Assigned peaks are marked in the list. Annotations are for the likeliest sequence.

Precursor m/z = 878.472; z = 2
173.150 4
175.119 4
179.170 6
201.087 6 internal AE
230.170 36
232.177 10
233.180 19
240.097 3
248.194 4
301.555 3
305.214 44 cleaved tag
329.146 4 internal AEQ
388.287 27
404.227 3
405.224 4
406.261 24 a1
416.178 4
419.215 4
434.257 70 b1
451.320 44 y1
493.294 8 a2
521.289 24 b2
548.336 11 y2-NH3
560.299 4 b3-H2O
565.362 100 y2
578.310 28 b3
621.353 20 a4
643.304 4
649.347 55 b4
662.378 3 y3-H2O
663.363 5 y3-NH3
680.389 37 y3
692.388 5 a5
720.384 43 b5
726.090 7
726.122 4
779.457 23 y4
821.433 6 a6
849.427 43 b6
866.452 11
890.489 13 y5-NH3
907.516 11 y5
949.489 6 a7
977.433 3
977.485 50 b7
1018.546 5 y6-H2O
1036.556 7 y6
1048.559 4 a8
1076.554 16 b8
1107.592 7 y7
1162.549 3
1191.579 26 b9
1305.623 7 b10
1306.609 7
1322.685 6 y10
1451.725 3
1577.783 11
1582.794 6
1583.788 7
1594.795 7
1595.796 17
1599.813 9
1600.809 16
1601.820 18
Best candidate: [TMTpro]-ESGAAEQVDNK[TMTpro]
Est. probability: 0.99
Elemental formula: C61[13C]14H124N16[15N]4O27; Calculated mass: 1754.9296 Da; Cleavages seen: 10 of 10; Residues whose order the peaks leave open: none

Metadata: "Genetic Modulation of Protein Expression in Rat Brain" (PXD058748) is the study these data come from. The biological material was derived from Rattus norvegicus. Sample details: material: whole brain. The digest was prepared with trypsin. Precursors were fragmented using HCD; instrument: Orbitrap Fusion.